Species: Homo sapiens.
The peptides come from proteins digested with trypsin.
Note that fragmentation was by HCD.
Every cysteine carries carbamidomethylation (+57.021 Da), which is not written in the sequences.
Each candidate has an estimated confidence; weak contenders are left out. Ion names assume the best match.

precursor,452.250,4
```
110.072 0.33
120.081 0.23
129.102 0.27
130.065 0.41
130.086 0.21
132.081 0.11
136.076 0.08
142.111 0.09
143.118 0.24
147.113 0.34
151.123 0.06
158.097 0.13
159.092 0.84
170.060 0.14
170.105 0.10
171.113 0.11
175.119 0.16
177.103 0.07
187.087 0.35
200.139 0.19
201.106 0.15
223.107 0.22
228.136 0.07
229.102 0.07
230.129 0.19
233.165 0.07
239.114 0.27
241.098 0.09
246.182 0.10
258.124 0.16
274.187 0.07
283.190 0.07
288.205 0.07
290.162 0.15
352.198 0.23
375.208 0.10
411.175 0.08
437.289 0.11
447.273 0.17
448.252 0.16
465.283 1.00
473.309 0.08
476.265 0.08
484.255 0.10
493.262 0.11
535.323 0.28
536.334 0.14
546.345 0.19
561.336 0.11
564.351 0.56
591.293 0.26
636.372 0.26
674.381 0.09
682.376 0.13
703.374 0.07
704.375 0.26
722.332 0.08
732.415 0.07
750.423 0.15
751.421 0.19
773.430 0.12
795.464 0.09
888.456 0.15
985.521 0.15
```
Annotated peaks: 147.113: y1 +K; 246.182: y2 +V; 473.309: y4 +QV; 636.372: y5 +Y; 773.430: y6 +H; 888.456: y7 +N(deam); 985.521: y8 +P; 493.262: y8++; 239.114: b2 +HT; 352.198: b3 +L; 465.283: b4 +L; 564.351: b5 +V; 750.423: b6 +W; 129.102: y1-H2O; 130.086: y1-NH3; 447.273: b4-H2O; 546.345: b5-H2O; 732.415: b6-H2O; 437.289: a4; 200.139: int. QV-CO; 228.136: int. QV; 230.129: int. WA-CO; 258.124: int. WA; 110.072: imm. H; 136.076: imm. Y; 159.092: imm. W
What it could be:
* HTLLVWAPN(deam)HYQVVK: very high
Formula: C86H128N22O21
Calculated mass: 1804.9624 Da
Matched intensity: 54%
Bonds covered: 12 of 14
Species: Homo sapiens